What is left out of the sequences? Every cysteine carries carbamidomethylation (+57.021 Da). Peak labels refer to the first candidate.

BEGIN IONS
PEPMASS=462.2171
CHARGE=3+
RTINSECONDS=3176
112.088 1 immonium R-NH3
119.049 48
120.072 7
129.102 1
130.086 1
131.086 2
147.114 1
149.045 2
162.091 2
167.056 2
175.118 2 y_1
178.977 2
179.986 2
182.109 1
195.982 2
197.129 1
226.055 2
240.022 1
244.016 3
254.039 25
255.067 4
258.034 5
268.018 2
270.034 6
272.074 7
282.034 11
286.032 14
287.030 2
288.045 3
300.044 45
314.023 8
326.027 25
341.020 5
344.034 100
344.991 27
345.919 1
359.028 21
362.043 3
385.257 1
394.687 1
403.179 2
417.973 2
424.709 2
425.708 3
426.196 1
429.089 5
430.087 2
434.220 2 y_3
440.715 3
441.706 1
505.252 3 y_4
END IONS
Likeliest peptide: KETAMGDFAQMR (confidence 0.90)
Calculated mass: 1383.6275 Da; Precursor mass error: +1.4 ppm; Intensity explained: 2%; Bond coverage: 3 of 11; From protein: Amino acid ABC transporter, amino acid-binding protein/permease protein (SP_0453, A0A0H2UNP9); Protein positions: 170-181

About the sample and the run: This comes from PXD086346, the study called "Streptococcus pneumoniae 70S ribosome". The sample is from Streptococcus pneumoniae TIGR4. Proteolytic enzyme: trypsin. MS instrument: Q Exactive HF.